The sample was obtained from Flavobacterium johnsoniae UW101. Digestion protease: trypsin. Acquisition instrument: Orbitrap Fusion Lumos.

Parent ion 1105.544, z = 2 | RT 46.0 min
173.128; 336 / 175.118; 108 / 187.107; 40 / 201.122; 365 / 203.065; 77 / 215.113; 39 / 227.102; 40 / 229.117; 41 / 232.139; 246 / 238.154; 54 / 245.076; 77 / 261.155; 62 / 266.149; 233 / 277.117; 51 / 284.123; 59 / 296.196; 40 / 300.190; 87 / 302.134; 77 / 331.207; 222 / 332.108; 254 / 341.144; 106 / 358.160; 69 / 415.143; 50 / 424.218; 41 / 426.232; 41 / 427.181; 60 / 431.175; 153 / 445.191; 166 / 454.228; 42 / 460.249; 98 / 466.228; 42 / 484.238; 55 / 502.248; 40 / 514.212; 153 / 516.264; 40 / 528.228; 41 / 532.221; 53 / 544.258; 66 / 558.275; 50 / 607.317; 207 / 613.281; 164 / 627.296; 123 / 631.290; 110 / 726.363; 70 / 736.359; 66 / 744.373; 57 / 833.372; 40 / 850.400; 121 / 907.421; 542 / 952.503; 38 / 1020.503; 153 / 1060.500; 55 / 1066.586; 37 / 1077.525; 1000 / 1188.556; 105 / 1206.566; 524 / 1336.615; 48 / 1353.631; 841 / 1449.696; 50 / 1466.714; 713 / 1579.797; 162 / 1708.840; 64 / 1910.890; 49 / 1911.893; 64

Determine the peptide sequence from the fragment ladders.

A precursor at m/z 1105.544 with charge 2+ means a neutral mass of 2209.073 Da.

Series: y; read from: C-terminus; start: water plus a proton (19.018):
y1 175.118: +156.100 = R
y2 232.139: +57.021 = G
y3 331.207: +99.068 = V
y4 460.249: +129.042 = E
y5 607.317: +147.068 = F
y6 736.359: +129.042 = E
y7 850.400: +114.041 = N
y8 907.421: +57.021 = G
y9 1020.503: +113.082 = L/I
y10 1077.525: +57.022 = G
y11 1206.566: +129.041 = E
y12 1353.631: +147.065 = F
y13 1466.714: +113.083 = L/I
y14 1579.797: +113.083 = L/I
y15 1708.840: +129.043 = E
y17 1910.890: +202.050 = a gap (could be D + S, in either order)
Taking the last y ion from MH+ leaves 299.19 = a stretch that the mass alone does not identify

Here is the b series, read from the N-terminus and starting from a proton (1.007):
b2 201.122: +200.115 = a gap (could be L/I + S, or T + V, in either order)
b3 300.190: +99.068 = V
b5 502.248: +202.058 = a gap (could be A + M, or D + S, in either order)
b6 631.290: +129.042 = E
b7 744.373: +113.083 = L/I

From these steps alone: [200.115]V[202.058]ELLFEGLGNEFEVGR. L = Leu or Ile.

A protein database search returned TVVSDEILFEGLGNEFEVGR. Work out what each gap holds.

200.115 Da is TV, whose residues add up to 200.116.
202.058 Da is SD, whose residues add up to 202.059.
Total: 2209.090 Da calculated, 2209.073 Da from the precursor.

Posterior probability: 0.99
Fragment annotation:
a2	173.128
y1	175.118
int. VS	187.107
b2	201.122
int. SD	203.065
y2-NH3	215.113
int. EV	229.117
y2	232.139
int. DE	245.076
int. FE	277.117
int. VSD-H2O	284.123
b3	300.190
int. VSD	302.134
y3	331.207
int. SDE	332.108
int. DEI	358.160
int. VSDE	431.175
int. SDEI	445.191
y4	460.249
b5-H2O	484.238
b5	502.248
y5	607.317
b6-H2O	613.281
b6	631.290
b7-H2O	726.363
y6	736.359
b7	744.373
y7-NH3	833.372
y7	850.400
y8	907.421
y9	1020.503
y10-NH3	1060.500
y10	1077.525
y11-H2O	1188.556
y11	1206.566
y12-NH3	1336.615
y12	1353.631
y13-NH3	1449.696
y13	1466.714
y14	1579.797
y15	1708.840
y17	1910.890
y17 13C	1911.893